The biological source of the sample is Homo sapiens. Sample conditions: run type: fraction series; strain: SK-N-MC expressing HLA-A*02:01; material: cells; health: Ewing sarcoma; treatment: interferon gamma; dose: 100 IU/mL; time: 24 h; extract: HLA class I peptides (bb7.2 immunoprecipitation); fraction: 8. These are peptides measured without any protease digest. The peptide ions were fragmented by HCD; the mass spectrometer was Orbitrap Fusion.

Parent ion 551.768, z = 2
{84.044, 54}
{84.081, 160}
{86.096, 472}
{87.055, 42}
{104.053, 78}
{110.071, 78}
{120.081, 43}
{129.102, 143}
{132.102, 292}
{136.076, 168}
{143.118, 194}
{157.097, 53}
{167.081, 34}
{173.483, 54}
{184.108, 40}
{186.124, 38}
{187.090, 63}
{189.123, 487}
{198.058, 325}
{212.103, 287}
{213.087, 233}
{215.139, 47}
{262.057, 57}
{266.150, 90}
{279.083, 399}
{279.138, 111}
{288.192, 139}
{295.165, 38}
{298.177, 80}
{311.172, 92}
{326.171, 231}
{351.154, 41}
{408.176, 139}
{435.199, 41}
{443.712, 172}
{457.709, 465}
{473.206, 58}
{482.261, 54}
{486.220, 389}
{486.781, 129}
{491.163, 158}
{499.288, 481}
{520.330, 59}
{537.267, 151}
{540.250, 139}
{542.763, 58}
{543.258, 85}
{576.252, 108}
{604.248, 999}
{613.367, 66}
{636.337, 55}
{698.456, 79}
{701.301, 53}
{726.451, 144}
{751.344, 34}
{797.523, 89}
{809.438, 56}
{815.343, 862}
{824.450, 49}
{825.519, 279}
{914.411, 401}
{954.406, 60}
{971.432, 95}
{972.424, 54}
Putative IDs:
1) M[Oxidation]MPDLPNVGL, probability 50%
2) MM[Oxidation]PDLPNVGL, probability 50%
The doubt is over which residue is modified.
Fragment ions for the leading candidate: imm(L/I) (86.096), imm(N) (87.055), imm(M) (104.053), int(VG-CO) (129.102), y1 (132.102), int(VG) (157.097), int(PN-CO) (184.108), y2 (189.123), int(PN) (212.103), int(PD) (213.087), b2 (279.083), y3 (288.192), int(PNV) (311.172), int(PDL) (326.171), y5-NH3 (482.261), b4 (491.163), y5 (499.288), int(PDLPN) (537.267), b5-CH4SO (540.250), p-H2O++ (542.763), p-NH3++ (543.258), a5 (576.252), b5 (604.248), int(PDLPNV) (636.337), b6 (701.301), b7-CH4SO (751.344), b7 (815.343), y8 (824.450), b8 (914.411), b9-NH3 (954.406), b9 (971.432)